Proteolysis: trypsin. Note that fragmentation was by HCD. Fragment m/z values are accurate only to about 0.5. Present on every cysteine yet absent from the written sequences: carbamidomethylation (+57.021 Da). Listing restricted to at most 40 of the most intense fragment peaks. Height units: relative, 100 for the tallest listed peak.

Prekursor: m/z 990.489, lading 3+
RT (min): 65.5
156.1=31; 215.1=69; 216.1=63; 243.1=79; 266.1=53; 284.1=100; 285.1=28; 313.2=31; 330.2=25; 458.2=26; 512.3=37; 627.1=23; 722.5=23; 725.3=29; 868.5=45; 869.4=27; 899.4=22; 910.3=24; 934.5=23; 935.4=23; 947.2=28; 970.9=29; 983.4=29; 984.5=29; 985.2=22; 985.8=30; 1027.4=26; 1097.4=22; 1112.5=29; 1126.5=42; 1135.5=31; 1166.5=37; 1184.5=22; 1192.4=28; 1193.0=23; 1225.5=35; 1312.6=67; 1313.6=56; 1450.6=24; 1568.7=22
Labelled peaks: y2 +HK (284.1), y4 +LD (512.3), y5 +D (627.1), y7 +KL (868.5), y8 +D (983.4), y9 +E (1112.5), y10 +L (1225.5), y11 +S (1312.6), y12^2 +H (725.3), y16^2 (970.9), y17^2 +L (1027.4), y19^2 +SK (1135.5), y20^2 +N (1192.4), b2 +IE (243.1), b3 +S (330.2), b4 +Q (458.2), y2-H2O (266.1), b8-NH3 (899.4), a2 (215.1), y7 isotope (869.4), y11 isotope (1313.6)
First choice: IESQENSKLSQEFHSLEDKLDLDHK
Probability correct: 0.99
Modifications: none; Chemical formula: C127H201N35O47; Theoretical neutral mass: 2968.4414 Da; Backbone bonds with an ion: 16 of 24; Neutral mass: 2968.445 Da; Residues the ladder does not order: I1-E2, S7-K8, S10-F13, K19-L20, L22-D23, H24-K25